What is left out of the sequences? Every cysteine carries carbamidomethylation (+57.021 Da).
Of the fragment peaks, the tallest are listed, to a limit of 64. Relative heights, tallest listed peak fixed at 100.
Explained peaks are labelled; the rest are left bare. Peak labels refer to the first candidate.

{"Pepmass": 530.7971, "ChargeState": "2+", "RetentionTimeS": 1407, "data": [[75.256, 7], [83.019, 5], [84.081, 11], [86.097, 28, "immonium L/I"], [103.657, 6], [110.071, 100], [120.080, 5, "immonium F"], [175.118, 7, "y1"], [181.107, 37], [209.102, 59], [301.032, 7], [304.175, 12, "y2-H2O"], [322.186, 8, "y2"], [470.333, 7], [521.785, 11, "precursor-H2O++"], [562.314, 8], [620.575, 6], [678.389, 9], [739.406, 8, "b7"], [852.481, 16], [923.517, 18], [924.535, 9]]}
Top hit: DPLRAVSFR
Probability: 0.90
Modified residues: none
Formula: C47H77N15O13
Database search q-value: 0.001
Protein match: Uncharacterized protein (NITMOv2_2508, A0A0K2GDA0)
Position in protein: 729-737

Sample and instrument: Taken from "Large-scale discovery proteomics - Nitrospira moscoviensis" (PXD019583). organism=Nitrospira moscoviensis. Recorded for this sample: run type: fraction series; strain: M-1; genome: NZ_CP011801.1; material: cells; medium: NOB mineral salts medium with nitrite; setting: membrane bioreactor, steady state; extract: soluble protein fraction, high pH reversed-phase fractionated; fraction: high pH fraction 6. The peptides result from digestion with trypsin. Data were collected on Q Exactive.